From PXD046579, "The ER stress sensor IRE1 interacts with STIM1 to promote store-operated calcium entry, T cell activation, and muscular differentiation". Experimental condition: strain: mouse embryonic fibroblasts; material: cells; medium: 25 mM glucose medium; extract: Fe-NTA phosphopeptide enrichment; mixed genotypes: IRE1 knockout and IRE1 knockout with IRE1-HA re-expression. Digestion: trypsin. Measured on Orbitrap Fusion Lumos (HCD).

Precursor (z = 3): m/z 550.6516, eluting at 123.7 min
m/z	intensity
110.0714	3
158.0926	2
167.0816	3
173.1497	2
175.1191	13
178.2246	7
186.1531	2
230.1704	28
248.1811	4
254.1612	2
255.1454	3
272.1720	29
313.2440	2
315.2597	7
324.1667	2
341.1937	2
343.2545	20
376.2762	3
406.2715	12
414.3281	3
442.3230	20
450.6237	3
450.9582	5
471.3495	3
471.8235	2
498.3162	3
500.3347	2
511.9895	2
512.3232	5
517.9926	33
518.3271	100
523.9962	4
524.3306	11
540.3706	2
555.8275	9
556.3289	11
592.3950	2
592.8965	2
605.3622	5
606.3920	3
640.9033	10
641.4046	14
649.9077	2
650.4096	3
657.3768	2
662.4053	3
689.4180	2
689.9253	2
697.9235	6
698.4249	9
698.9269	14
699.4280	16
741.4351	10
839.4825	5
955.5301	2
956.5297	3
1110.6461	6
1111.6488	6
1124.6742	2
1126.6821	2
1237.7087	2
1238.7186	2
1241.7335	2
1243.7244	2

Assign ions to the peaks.
| m/z | ion |
|---|---|
| 175.1191 | y1 |
| 272.1720 | y2 |
| 343.2545 | b1 |
| 442.3230 | b2 |
| 741.4351 | b5 |
| 606.3920 | b7^2 |
| 158.0926 | y1-NH3 |
| 254.1612 | y2-H2O |
| 255.1454 | y2-NH3 |
| 341.1937 | y3-H3PO4 |
| 406.2715 | y5-H3PO4^2 |
| 1110.6461 | y8-H3PO4 |
| 555.8275 | y8-H3PO4^2 |
| 605.3622 | y9-H3PO4^2 |
| 640.9033 | b8-H3PO4^2 |
| 315.2597 | a1 |
| 414.3281 | a2 |
| 517.9926 | p-H3PO4^3 |
| 657.3768 | internal PSDK[+229.1629] |
| 230.1704 | intact tag |
| 556.3289 | y8-H3PO4^2 M+1 |
| 641.4046 | b8-H3PO4^2 M+1 |
| 1111.6488 | y8-H3PO4 M+1 |

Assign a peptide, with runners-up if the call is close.
[+229.1629]-LVPSDK[+229.1629]LS[+79.9663]PR
Certainty: 99%
Also possible: none close

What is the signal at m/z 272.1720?
m/z 272.1720 is identified as y2, representing the last 2 residues (PR), charge 1+.

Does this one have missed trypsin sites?
1, C-terminal to K6.